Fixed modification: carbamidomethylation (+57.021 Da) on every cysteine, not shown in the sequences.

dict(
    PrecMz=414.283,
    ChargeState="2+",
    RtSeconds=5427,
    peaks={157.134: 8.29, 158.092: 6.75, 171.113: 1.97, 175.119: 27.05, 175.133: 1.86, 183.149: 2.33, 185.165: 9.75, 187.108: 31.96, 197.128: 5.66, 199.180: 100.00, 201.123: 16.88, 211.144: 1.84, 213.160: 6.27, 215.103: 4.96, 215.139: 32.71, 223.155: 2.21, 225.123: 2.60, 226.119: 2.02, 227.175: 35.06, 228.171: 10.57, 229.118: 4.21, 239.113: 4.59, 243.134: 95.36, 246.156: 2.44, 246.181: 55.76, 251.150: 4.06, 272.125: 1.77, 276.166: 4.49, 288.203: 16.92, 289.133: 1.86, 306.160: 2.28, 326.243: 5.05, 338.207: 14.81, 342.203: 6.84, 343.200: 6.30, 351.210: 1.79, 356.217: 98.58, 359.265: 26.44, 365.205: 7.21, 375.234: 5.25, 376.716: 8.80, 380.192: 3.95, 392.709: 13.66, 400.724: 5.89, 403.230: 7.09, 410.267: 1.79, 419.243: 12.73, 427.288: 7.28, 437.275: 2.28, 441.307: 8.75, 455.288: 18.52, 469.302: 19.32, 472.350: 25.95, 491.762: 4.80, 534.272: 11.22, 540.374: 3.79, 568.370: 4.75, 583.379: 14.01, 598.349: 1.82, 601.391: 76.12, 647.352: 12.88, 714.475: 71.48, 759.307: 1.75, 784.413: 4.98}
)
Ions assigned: 246.181 is y2 +VK, 359.265 is y3 +L, 472.350 is y4 +L, 601.391 is y5 +E, 714.475 is y6 +L, 227.175 is b2 +IL, 356.217 is b3 +E, 469.302 is b4 +L, 228.171 is y2-H2O, 583.379 is y5-H2O, 338.207 is b3-H2O, 199.180 is a2, 441.307 is a4, 185.165 is int. LV-CO, 213.160 is int. LV, 215.139 is int. LE-CO, 225.123 is int. LE-H2O, 243.134 is int. LE, 326.243 is int. LLV, 455.288 is int. ELLV
ID: ILELLVK
Match confidence: 0.99
Lower-ranked matches: none
Chemical formula: C40H74N8O10; Bonds covered: 5 of 6; From protein: Oligopeptide/dipeptide uptake family ABC transporter, ATP-binding protein (yejF, Q5LMM9); Protein positions: 131-137; Order taken from the database: V6-K7
Probably mixed in: DVVKDLPTHLDLMR [z=4] - 175.119 is y1, 215.103 is b2, 306.160 is y2, 419.243 is y3, 534.272 is y4, 647.352 is y5, 784.413 is y6

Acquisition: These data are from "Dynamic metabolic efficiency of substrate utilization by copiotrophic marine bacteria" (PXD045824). Species listed for the study: Alteromonas macleodii and Ruegeria pomeroyi DSS-3. Two copiotrophic marine bacteria, Ruegeria pomeroyi DSS-3 and Alteromonas macleodii MIT1002, were grown in batch culture on glucose, acetate, or both at equal carbon equivalents. Growth, uptake, respiration and gene and protein expression were followed through the growth cycle to understand determinants of bacterial growth and carbon use efficiency. Proteomes of biological triplicates were measured by label-free LC-MS/MS. Experimental condition: strain: DSS-3; material: cells; medium: glucose + acetate. Proteins were subjected to digestion with trypsin. Spectrometer: Orbitrap Fusion.